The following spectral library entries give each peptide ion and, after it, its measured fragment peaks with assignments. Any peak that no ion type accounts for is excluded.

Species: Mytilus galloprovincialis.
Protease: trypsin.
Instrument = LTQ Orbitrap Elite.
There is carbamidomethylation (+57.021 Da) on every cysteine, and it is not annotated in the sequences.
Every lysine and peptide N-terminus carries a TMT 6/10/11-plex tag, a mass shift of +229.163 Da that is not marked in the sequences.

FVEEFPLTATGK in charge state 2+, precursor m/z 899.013
230.1700=100 (cleaved tag) / 349.2436=16 (a1) / 376.2758=20 (y1) / 377.2388=55 (b1) / 433.2969=20 (y2) / 476.3066=26 (b2) / 534.3454=21 (y3) / 577.3542=13 (a3)
605.3438=41 (b3) / 605.3820=9 (y4) / 706.3940=17 (a4) / 734.3915=98 (b4) / 853.4678=38 (a5) / 881.4607=76 (b5) / 916.5656=80 (y7) / 978.5116=13 (b6)
1063.6256=15 (y8) / 1091.5934=10 (b7) / 1192.6405=12 (b8)
Estimated confidence: 0.99

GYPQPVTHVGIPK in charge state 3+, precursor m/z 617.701
110.0712=65 (Imm-H) / 211.1194=6 (int. TH-CO) / 230.1699=34 (cleaved tag) / 239.1140=8 (int. TH) / 280.1664=5 (int. PVT-H2O) / 287.1926=6 (b1) / 294.1566=4 (int. HVG) / 298.1766=8 (int. PVT)
376.2749=13 (y1) / 422.2610=7 (a2) / 450.2540=51 (b2) / 473.3280=98 (y2) / 586.4124=5 (y3) / 643.4330=36 (y4) / 647.3695=12 (a4) / 675.3649=100 (b4)
742.4998=20 (y5) / 843.4879=18 (a6) / 871.4888=12 (b6) / 879.5621=5 (y6) / 944.5374=5 (a7) / 954.5236=13 (b7-H2O) / 972.5314=31 (b7)
Estimated confidence: 0.99

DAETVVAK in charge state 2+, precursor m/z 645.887
230.1704=100 (cleaved tag) / 345.1973=42 (b1) / 376.2759=43 (y1) / 388.2386=11 (a2) / 416.2346=14 (b2) / 447.3129=35 (y2) / 517.2828=13 (a3) / 545.2776=48 (b3)
546.3824=36 (y3) / 717.4005=20 (a5) / 727.3878=16 (b5-H2O) / 745.3930=62 (b5) / 746.4978=18 (y5) / 844.4636=56 (b6) / 875.5396=9 (y6) / 915.5024=30 (b7)
946.5786=24 (y7)
Estimated confidence: 0.99